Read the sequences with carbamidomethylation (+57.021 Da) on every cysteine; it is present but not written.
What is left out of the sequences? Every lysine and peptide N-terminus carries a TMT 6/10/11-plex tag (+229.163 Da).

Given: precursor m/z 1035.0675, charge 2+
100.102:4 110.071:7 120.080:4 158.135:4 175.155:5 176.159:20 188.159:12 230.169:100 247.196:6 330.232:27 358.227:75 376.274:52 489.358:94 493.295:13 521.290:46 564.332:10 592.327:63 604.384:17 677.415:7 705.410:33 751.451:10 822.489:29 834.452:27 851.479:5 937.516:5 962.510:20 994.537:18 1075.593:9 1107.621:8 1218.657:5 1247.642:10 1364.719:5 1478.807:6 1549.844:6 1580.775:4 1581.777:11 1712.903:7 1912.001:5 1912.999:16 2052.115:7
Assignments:
F immonium 120.08
whole tag 230.17
a1 330.23
b1 358.23
y1 376.27
y2 489.36
a2 493.30
b2 521.29
a3 564.33
b3 592.33
y3 604.38
a4 677.42
b4 705.41
y4 751.45
y5 822.49
b5 834.45
y6 937.52
b6 962.51
y7 994.54
b7 1075.59
y8 1107.62
y9-NH3 1218.66
b9 1247.64
y10 1364.72
b12 1580.78
First choice: QYAIEQLGDAFDLK
Chance of being right: 99%
Modifications: only the fixed ones
Elemental formula: C89[13C]8H151N19[15N]2O28
Theoretical neutral mass: 2068.1247 Da
Precursor mass error: -2.0 ppm
Share of listed intensity explained: 85%
Bonds covered: 13 of 13
Taxon: Nematostella vectensis

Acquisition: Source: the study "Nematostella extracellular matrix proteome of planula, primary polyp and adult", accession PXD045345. Origin (species): Nematostella vectensis. The enzyme used for digestion was trypsin. The mass spectrometer used for acquisition was Q Exactive.